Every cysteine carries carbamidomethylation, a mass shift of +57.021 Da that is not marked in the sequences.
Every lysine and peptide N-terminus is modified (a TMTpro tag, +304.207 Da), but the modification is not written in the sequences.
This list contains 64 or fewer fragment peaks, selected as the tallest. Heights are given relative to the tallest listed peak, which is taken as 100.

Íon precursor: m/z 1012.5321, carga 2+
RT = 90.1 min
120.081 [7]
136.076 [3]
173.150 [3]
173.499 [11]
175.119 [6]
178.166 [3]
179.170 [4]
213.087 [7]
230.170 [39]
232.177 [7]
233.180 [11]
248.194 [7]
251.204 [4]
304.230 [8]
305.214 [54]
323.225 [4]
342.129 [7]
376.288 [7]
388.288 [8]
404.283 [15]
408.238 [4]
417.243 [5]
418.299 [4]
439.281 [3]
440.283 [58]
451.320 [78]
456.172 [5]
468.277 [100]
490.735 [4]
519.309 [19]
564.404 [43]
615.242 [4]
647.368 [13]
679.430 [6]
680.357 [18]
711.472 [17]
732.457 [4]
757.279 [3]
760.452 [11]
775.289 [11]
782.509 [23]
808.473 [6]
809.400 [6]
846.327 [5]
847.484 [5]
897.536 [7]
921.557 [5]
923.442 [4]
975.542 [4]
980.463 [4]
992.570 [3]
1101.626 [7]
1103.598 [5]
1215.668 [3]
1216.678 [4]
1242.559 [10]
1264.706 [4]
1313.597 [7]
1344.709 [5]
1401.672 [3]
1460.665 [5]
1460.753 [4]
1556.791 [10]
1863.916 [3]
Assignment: YPDENGFDAFLK, 0.99
Calculated monoisotopic mass: 2023.0548 Da
Precursor error: -2.5 ppm
Intensity explained: 64%
Measured neutral mass: 2023.050 Da
Explained peaks:
120.081 immonium F
136.076 immonium Y
213.087 internal-PD
305.214 tag ion
342.129 internal-PDE
440.283 a1
451.320 y1
456.172 internal-PDEN
468.277 b1
564.404 y2
680.357 b3
711.472 y3
782.509 y4
809.400 b4
897.536 y5
923.442 b5
980.463 b6
1101.626 y7
1215.668 y8
1216.678 y8 M+1
1242.559 b8
1313.597 b9
1344.709 y9
1460.665 b10
1556.791 y11

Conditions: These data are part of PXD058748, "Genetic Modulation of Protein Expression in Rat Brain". Sample origin: Rattus norvegicus. Recorded for this sample: material: whole brain. The proteins were cleaved with trypsin. MS2 spectra: HCD, acquired on Orbitrap Fusion.